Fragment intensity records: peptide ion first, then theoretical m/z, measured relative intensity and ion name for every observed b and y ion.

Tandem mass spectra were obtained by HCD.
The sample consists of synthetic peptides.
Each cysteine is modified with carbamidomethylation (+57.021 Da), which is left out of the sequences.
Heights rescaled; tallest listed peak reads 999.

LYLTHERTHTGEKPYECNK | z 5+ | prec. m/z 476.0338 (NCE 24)
BEGIN PEAKS
- 147.113 <107> (y1)
- 277.155 <538> (b2)
- 405.676 <248> (y6++)
- 421.186 <122> (y3)
- 522.939 <208> (b13+++)
- 540.591 <95> (y13+++)
- 550.229 <195> (y4)
- 562.756 <579> (y9++)
- 583.606 <241> (y14+++)
- 613.280 <132> (y10++)
- 629.292 <537> (y15+++)
- 662.974 <999> (y16+++)
- 700.669 <119> (y17+++)
- 810.345 <155> (y6)
END PEAKS

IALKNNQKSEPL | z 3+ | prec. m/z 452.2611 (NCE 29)
BEGIN PEAKS
- 132.102 <46> (y1)
- 185.128 <358> (b2)
- 229.155 <999> (y2)
- 298.213 <30> (b3)
- 327.700 <4> (b6++)
- 358.197 <12> (y3)
- 391.730 <4> (b7++)
- 426.307 <5> (b4)
- 445.229 <8> (y4)
- 455.777 <24> (b8++)
- 499.293 <53> (b9++)
- 529.285 <241> (y9++)
- 540.350 <16> (b5)
- 563.814 <451> (b10++)
- 573.324 <67> (y5)
- 585.828 <385> (y10++)
- 612.341 <259> (b11++)
- 621.346 <618> (y11++)
- 654.393 <14> (b6)
- 782.452 <37> (b7)
- 815.426 <32> (y7)
- 910.547 <14> (b8)
- 929.469 <101> (y8)
- 1057.564 <25> (y9)
END PEAKS

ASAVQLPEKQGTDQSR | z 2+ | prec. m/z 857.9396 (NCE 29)
BEGIN PEAKS
- 230.114 <63> (b3)
- 262.151 <27> (y2)
- 329.182 <130> (b4)
- 390.210 <122> (y3)
- 457.241 <118> (b5)
- 460.233 <37> (y8++)
- 570.325 <81> (b6)
- 573.281 <81> (y10++)
- 629.823 <72> (y11++)
- 663.306 <74> (y6)
- 693.852 <47> (y12++)
- 743.386 <93> (y13++)
- 778.905 <85> (y14++)
- 791.364 <58> (y7)
- 822.421 <29> (y15++)
- 919.459 <76> (y8)
- 1048.502 <38> (y9)
- 1145.555 <999> (y10)
- 1258.639 <180> (y11)
- 1325.670 <36> (b13)
- 1386.697 <129> (y12)
END PEAKS

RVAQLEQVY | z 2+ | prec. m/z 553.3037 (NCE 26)
BEGIN PEAKS
- 182.081 <315> (y1)
- 256.177 <14> (b2)
- 281.150 <171> (y2)
- 284.682 <49> (b5++)
- 327.214 <35> (b3)
- 349.203 <263> (b6++)
- 409.208 <26> (y3)
- 413.233 <207> (b7++)
- 455.272 <135> (b4)
- 462.767 <147> (b8++)
- 538.251 <9> (y4)
- 568.357 <237> (b5)
- 651.335 <3> (y5)
- 697.399 <339> (b6)
- 779.393 <3> (y6)
- 825.458 <999> (b7)
- 924.526 <392> (b8)
END PEAKS

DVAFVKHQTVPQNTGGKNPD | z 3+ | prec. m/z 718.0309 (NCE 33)
BEGIN PEAKS
- 134.045 <24> (y1)
- 215.103 <511> (b2)
- 231.098 <999> (y2)
- 286.140 <450> (b3)
- 345.140 <106> (y3)
- 433.208 <198> (b4)
- 463.248 <70> (b8++)
- 473.235 <25> (y4)
- 513.772 <121> (b9++)
- 514.244 <491> (y10++)
- 530.257 <59> (y5)
- 532.277 <84> (b5)
- 563.306 <47> (b10++)
- 587.278 <126> (y6)
- 688.326 <103> (y7)
- 746.861 <25> (y14++)
- 802.369 <197> (y8)
- 860.442 <25> (y16++)
- 925.489 <55> (b8)
- 930.428 <45> (y9)
- 961.498 <82> (b18++)
- 969.495 <62> (y18++)
- 1026.537 <72> (b9)
- 1027.480 <417> (y10)
- 1125.605 <324> (b10)
END PEAKS

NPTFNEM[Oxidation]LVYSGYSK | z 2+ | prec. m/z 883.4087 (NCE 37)
BEGIN PEAKS
- 147.113 <154> (y1)
- 212.103 <627> (b2)
- 234.145 <532> (y2)
- 313.151 <203> (b3)
- 397.208 <167> (y3)
- 454.230 <425> (y4)
- 460.219 <88> (b4)
- 541.262 <709> (y5)
- 703.305 <65> (b6)
- 704.325 <999> (y6)
- 803.393 <378> (y7)
- 826.387 <14> (y14++)
- 850.340 <25> (b7)
- 916.477 <289> (y8)
- 963.424 <56> (b8)
- 1063.513 <97> (y9)
- 1192.555 <46> (y10)
- 1225.556 <21> (b10)
- 1306.598 <64> (y11)
- 1453.667 <21> (y12)
END PEAKS

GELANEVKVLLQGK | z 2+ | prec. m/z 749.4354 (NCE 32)
BEGIN PEAKS
- 147.113 <165> (y1)
- 187.071 <571> (b2)
- 204.134 <860> (y2)
- 300.155 <999> (b3)
- 332.193 <539> (y3)
- 371.193 <243> (b4)
- 442.800 <35> (y8++)
- 445.277 <595> (y4)
- 485.235 <62> (b5)
- 507.321 <27> (y9++)
- 558.361 <566> (y5)
- 564.343 <418> (y10++)
- 583.843 <10> (b11++)
- 599.861 <709> (y11++)
- 614.278 <207> (b6)
- 656.403 <813> (y12++)
- 657.429 <529> (y6)
- 713.346 <162> (b7)
- 720.925 <62> (y13++)
- 785.524 <738> (y7)
- 841.441 <52> (b8)
- 884.593 <608> (y8)
- 940.510 <306> (b9)
- 1013.635 <358> (y9)
- 1053.594 <282> (b10)
- 1127.678 <641> (y10)
- 1166.678 <203> (b11)
- 1198.715 <410> (y11)
- 1294.737 <138> (b12)
- 1311.799 <65> (y12)
- 1351.758 <25> (b13)
END PEAKS

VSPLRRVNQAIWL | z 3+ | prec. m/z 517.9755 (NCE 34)
BEGIN PEAKS
- 132.102 <329> (y1)
- 187.108 <45> (b2)
- 318.181 <139> (y2)
- 355.227 <6> (b6++)
- 461.783 <27> (b8++)
- 500.290 <8> (y8++)
- 502.302 <6> (y4)
- 525.812 <188> (b9++)
- 561.331 <809> (b10++)
- 617.873 <999> (b11++)
- 683.409 <72> (y11++)
- 710.912 <300> (b12++)
- 726.925 <19> (y12++)
- 1121.654 <12> (b10)
- 1234.738 <14> (b11)
END PEAKS

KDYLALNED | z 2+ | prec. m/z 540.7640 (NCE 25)
BEGIN PEAKS
- 134.045 <311> (y1)
- 244.129 <204> (b2)
- 263.087 <287> (y2)
- 296.160 <27> (b5++)
- 352.703 <40> (b6++)
- 377.130 <451> (y3)
- 407.193 <127> (b3)
- 409.724 <49> (b7++)
- 474.245 <210> (b8++)
- 490.214 <174> (y4)
- 520.277 <756> (b4)
- 561.251 <234> (y5)
- 591.314 <972> (b5)
- 674.336 <37> (y6)
- 704.398 <999> (b6)
- 818.441 <629> (b7)
- 837.399 <9> (y7)
- 947.483 <256> (b8)
END PEAKS

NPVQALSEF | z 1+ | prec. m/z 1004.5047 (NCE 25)
BEGIN PEAKS
- 212.103 <129> (b2)
- 295.129 <15> (y2)
- 311.171 <274> (b3)
- 382.161 <25> (y3)
- 439.230 <489> (b4)
- 495.245 <24> (y4)
- 510.267 <999> (b5)
- 566.282 <30> (y5)
- 623.351 <911> (b6)
- 694.341 <256> (y6)
- 710.383 <280> (b7)
- 793.409 <34> (y7)
- 839.426 <247> (b8)
- 890.462 <139> (y8)
END PEAKS

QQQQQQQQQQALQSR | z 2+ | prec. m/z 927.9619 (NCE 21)
BEGIN PEAKS
- 175.119 <401> (y1)
- 257.124 <270> (b2)
- 262.151 <999> (y2)
- 385.183 <258> (b3)
- 390.210 <884> (y3)
- 503.294 <756> (y4)
- 513.242 <230> (b4)
- 574.331 <947> (y5)
- 641.300 <220> (b5)
- 702.389 <628> (y6)
- 735.874 <273> (y12++)
- 769.359 <200> (b6)
- 799.903 <755> (y13++)
- 830.448 <509> (y7)
- 863.933 <231> (y14++)
- 958.506 <470> (y8)
- 1086.565 <586> (y9)
- 1214.624 <575> (y10)
- 1342.682 <377> (y11)
- 1465.714 <408> (b12)
- 1470.741 <312> (y12)
END PEAKS

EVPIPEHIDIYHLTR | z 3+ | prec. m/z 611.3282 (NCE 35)
BEGIN PEAKS
- 175.119 <83> (y1)
- 229.118 <142> (b2)
- 263.658 <22> (y4++)
- 276.167 <42> (y2)
- 326.171 <14> (b3)
- 345.190 <17> (y5++)
- 389.251 <89> (y3)
- 401.732 <11> (y6++)
- 515.788 <35> (y8++)
- 526.310 <150> (y4)
- 584.317 <628> (y9++)
- 648.838 <105> (y10++)
- 653.838 <126> (b11++)
- 689.373 <196> (y5)
- 697.365 <999> (y11++)
- 753.907 <53> (y12++)
- 802.457 <230> (y6)
- 917.484 <564> (y7)
- 1030.568 <331> (y8)
- 1167.627 <118> (y9)
- 1296.670 <14> (y10)
- 1393.722 <130> (y11)
END PEAKS